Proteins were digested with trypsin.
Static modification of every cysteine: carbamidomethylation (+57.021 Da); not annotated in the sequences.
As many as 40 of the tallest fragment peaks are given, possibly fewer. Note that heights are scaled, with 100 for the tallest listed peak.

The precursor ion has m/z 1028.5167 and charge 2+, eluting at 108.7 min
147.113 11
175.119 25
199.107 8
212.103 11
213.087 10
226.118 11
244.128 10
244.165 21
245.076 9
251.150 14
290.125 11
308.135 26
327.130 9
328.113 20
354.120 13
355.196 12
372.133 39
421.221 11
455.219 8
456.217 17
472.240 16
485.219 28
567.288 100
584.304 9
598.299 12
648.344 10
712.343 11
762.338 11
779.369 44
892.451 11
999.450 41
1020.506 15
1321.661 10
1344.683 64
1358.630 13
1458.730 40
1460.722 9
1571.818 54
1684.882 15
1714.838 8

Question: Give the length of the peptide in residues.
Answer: Number of residues: 18.

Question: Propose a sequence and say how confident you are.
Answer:
* SM(ox)HLLNPNLQIPN(deam)GYATR, good

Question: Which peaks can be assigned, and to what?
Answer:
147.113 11 n/a
175.119 25 y1
199.107 8 n/a
212.103 11 int NP
213.087 10 int PN(deam)
226.118 11 n/a
244.128 10 n/a
244.165 21 n/a
245.076 9 n/a
251.150 14 int HL
290.125 11 n/a
308.135 26 b3-CH4SO
327.130 9 n/a
328.113 20 n/a
354.120 13 b3-H2O
355.196 12 n/a
372.133 39 b3
421.221 11 b4-CH4SO
455.219 8 n/a
456.217 17 n/a
472.240 16 n/a
485.219 28 b4
567.288 100 y5
584.304 9 n/a
598.299 12 b5
648.344 10 b6-CH4SO
712.343 11 b6
762.338 11 y7-NH3
779.369 44 y7
892.451 11 y8
999.450 41 n/a
1020.506 15 y9
1321.661 10 n/a
1344.683 64 y12
1358.630 13 n/a
1458.730 40 y13
1460.722 9 n/a
1571.818 54 y14
1684.882 15 y15
1714.838 8 n/a

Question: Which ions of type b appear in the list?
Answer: b3, b4, b5 and b6.

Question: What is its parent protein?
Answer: Uncharacterized protein (A0A3Q0KHR9), residues 31 to 48.